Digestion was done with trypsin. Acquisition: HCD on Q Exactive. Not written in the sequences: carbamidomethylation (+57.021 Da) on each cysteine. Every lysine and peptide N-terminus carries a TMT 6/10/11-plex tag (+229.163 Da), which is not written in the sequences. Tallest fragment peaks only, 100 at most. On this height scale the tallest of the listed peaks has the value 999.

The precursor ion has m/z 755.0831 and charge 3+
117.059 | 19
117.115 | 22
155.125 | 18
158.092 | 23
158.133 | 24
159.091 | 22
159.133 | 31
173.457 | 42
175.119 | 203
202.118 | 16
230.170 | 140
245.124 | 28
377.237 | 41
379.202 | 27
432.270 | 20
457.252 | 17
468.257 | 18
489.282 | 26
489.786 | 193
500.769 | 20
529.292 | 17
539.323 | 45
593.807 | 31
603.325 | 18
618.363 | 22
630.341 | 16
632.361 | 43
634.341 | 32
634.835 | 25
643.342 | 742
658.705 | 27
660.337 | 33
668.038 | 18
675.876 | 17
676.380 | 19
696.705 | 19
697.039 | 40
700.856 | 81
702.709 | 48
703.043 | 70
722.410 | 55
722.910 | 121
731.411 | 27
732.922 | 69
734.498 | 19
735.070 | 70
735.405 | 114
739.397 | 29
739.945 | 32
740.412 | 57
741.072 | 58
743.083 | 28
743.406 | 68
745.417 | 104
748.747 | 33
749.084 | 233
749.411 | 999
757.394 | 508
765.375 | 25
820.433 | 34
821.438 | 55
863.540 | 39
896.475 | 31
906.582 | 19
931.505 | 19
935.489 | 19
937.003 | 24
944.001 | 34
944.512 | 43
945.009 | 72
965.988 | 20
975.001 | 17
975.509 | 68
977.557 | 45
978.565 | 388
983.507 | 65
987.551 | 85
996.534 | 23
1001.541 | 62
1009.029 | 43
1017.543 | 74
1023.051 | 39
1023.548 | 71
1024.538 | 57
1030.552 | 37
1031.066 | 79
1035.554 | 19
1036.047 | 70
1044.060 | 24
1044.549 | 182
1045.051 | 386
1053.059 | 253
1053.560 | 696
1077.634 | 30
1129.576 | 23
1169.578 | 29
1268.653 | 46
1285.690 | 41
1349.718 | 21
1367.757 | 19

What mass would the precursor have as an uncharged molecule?
It comes to 2262.227 Da, via (m/z − 1.00728) × 3.

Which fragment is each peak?
158.092 -> y1-NH3 | 159.091 -> immonium W | 175.119 -> y1 | 230.170 -> intact tag | 245.124 -> y2-NH3 | 377.237 -> b1 | 379.202 -> y9²⁺ | 432.270 -> b3²⁺ | 457.252 -> y10²⁺ | 489.282 -> y5 | 489.786 -> b4²⁺ | 500.769 -> y11²⁺ | 529.292 -> int(VWSR) | 539.323 -> b5²⁺ | 593.807 -> y12²⁺ | 603.325 -> y7 | 632.361 -> b6²⁺ | 634.341 -> y13-H2O²⁺ | 634.835 -> y13-NH3²⁺ | 643.342 -> y13²⁺ | 660.337 -> y8 | 675.876 -> b7²⁺ | 676.380 -> b7²⁺ isotope | 700.856 -> y14²⁺ | 734.498 -> b2 | 745.417 -> b8-NH3²⁺ | 749.084 -> precursor-H2O³⁺ | 749.411 -> precursor-NH3³⁺ | 757.394 -> y9 | 765.375 -> y15²⁺ | 863.540 -> b3 | 896.475 -> y10-NH3 | 935.489 -> y16-NH3²⁺ | 944.001 -> y16²⁺ | 945.009 -> b14²⁺ | 978.565 -> b4 | 983.507 -> y11-NH3 | 1001.541 -> b15²⁺ | 1036.047 -> b16-H2O²⁺ | 1077.634 -> b5 | 1169.578 -> y12-NH3 | 1268.653 -> y13-NH3 | 1285.690 -> y13

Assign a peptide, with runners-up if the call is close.
FKEDVWSRPGGGGGISR (secure, 99%)

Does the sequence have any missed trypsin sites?
It contains 1, located after K2.

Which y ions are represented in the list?
y1, y5, y7, y8, y9, y10, y11, y12, y13, y14, y15 and y16.

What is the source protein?
Coproporphyrinogen-III oxidase 1, chloroplastic (CPX1, Q9LR75), residues 108 to 124; number of other genes with the same peptide: 5.